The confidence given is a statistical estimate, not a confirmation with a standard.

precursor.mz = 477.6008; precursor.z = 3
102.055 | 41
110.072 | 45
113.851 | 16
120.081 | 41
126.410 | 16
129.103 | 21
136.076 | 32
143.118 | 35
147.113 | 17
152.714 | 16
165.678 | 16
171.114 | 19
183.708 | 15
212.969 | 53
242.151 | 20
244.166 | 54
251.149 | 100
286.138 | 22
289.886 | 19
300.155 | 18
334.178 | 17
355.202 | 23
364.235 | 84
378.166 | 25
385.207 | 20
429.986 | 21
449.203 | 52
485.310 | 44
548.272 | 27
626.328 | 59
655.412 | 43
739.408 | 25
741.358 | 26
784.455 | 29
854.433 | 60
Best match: VAVDYVEGILQPK
Confidence in the match: 0.99
Molecular formula: C66H107N15O20
Theoretical neutral mass: 1429.7817 Da
Mass error: -0.8 ppm
Explained intensity: 45%
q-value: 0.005
What each peak is: 147.113 y1, 244.166 y2, 485.310 y4, 655.412 y6, 784.455 y7, 171.114 b2, 385.207 b4, 548.272 b5, 129.103 y1-H2O, 355.202 y3-NH3, 143.118 a2, 286.138 internal AVD, 300.155 internal EGI, 378.166 internal VDY, 449.203 internal AVDY, 102.055 immonium E, 136.076 immonium Y

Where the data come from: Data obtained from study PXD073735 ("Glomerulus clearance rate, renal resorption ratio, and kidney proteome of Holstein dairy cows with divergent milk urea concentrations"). The origin of the sample is Bos taurus. Sample conditions: strain: German Holstein; material: kidney cortex and medulla; medium: total mixed ration, 15% crude protein. Protease used: trypsin. Instrument = Q Exactive HF.